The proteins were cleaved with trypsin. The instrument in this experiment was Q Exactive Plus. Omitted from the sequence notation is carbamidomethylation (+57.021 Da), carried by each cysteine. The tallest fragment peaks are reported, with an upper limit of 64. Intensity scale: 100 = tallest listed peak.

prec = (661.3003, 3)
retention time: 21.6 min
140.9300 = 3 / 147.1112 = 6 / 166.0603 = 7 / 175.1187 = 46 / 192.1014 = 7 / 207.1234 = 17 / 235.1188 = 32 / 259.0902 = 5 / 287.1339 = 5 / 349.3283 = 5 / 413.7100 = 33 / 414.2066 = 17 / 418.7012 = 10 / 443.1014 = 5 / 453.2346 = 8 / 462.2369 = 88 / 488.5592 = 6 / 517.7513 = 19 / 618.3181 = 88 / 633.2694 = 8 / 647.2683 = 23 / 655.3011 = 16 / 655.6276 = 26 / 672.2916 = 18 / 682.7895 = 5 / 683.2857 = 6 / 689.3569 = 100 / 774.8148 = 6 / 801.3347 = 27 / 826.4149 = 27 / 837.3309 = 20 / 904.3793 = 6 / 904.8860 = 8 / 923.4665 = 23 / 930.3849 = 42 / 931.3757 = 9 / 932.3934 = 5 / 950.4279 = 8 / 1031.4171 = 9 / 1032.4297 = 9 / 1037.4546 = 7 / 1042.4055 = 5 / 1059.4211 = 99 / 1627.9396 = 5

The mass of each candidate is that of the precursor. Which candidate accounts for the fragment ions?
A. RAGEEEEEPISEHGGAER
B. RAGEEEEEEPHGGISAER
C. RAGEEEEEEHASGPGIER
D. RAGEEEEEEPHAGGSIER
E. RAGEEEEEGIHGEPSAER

Final answer: D, RAGEEEEEEPHAGGSIER.

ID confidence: very strong
Annotation: 175.1187 = y1+; 207.1234 = internal PH-CO; 235.1188 = internal PH; 259.0902 = internal EE; 287.1339 = y2-NH3+; 413.7100 = y8++; 414.2066 = b4+; 453.2346 = y9-H2O++; 462.2369 = y9++; 517.7513 = y10-H2O++; 618.3181 = y6+; 647.2683 = b11++; 655.3011 = p-H2O+++; 655.6276 = p-NH3+++; 672.2916 = b6+; 682.7895 = b12++; 683.2857 = b12++ M+1; 689.3569 = y7+; 774.8148 = b15-NH3++; 801.3347 = b7+; 826.4149 = y8+; 904.3793 = b17++; 904.8860 = y17-NH3++; 923.4665 = y9+; 930.3849 = b8+; 1059.4211 = b9+